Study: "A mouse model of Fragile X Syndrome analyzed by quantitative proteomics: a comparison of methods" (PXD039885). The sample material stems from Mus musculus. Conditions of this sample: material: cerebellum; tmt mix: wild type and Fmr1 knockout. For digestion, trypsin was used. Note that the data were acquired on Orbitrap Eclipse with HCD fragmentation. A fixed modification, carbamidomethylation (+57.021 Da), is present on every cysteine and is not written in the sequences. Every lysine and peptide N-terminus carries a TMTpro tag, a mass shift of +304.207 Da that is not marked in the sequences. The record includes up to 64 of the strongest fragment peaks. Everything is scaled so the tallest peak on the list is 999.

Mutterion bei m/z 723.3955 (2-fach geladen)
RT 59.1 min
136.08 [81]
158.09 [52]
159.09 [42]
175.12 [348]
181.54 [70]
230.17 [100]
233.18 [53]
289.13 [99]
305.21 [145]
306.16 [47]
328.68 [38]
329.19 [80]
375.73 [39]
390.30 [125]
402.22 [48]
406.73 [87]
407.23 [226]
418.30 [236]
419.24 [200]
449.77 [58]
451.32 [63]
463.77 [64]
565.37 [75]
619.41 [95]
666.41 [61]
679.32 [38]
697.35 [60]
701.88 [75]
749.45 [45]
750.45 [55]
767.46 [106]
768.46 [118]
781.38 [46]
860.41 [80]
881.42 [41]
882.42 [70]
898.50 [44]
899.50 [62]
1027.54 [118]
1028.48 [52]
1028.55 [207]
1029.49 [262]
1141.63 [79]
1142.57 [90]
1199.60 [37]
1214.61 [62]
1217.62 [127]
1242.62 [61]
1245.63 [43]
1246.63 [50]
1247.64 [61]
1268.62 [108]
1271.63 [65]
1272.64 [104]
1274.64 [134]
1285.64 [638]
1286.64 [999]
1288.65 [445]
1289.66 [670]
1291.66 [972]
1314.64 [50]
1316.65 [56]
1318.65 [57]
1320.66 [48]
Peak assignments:
175.12 → y1+ +R
306.16 → y2+ +M
419.24 → y3+ +L
679.32 → y5+ +ME
881.42 → y7+ +TT
1028.48 → y8+ +F
418.30 → b1+ +L
565.37 → b2+ +F
666.41 → b3+ +T
767.46 → b4+ +T
898.50 → b5+ +M
1027.54 → b6+ +E
158.09 → y1-NH3+
289.13 → y2-NH3+
402.22 → y3-NH3+
749.45 → b4-H2O+
390.30 → a1+
305.21 → whole tag
Proposed peptide: LFTTMELMR, probability 0.99
Calculated monoisotopic mass: 1444.7743 Da | Explained intensity: 21% | Cleavages seen: 8 of 8 | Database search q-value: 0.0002 | Protein's organism: Mus musculus